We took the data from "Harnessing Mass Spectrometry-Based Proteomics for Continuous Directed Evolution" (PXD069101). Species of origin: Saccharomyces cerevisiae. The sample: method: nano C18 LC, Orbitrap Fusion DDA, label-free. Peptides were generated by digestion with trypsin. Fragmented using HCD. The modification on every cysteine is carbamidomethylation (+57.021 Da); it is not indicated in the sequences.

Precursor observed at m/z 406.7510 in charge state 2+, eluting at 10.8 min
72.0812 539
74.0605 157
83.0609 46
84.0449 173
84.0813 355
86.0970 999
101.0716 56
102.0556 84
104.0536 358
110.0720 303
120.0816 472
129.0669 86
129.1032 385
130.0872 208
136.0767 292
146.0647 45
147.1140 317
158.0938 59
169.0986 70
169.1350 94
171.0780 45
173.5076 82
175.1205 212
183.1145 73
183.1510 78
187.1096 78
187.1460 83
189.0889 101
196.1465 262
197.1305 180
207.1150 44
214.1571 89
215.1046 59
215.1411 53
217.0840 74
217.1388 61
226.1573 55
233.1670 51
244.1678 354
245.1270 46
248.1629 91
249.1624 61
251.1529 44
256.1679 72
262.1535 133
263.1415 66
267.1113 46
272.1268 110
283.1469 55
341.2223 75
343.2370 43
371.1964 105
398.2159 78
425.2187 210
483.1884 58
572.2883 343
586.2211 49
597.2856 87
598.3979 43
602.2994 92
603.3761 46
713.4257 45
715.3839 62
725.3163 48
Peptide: VDGVVVPK
Match probability: 99%
Mods: none; Elemental formula: C37H65N9O11; Error: +8.7 ppm; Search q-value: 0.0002; Protein's organism: Saccharomyces cerevisiae; Observed mass: 811.487 Da; Order taken from the database: none
Peak labels: 72.0812 = Imm-V, 129.1032 = y1-H2O, 84.0813 = Imm-K-NH3, 244.1678 = y2, 147.1140 = y1, 130.0872 = y1-NH3, 272.1268 = b3, 371.1964 = b4, 187.1096 = a2, 256.1679 = int(GVV), 215.1046 = b2, 226.1573 = y2-H2O, 713.4257 = y7, 598.3979 = y6, 343.2370 = y3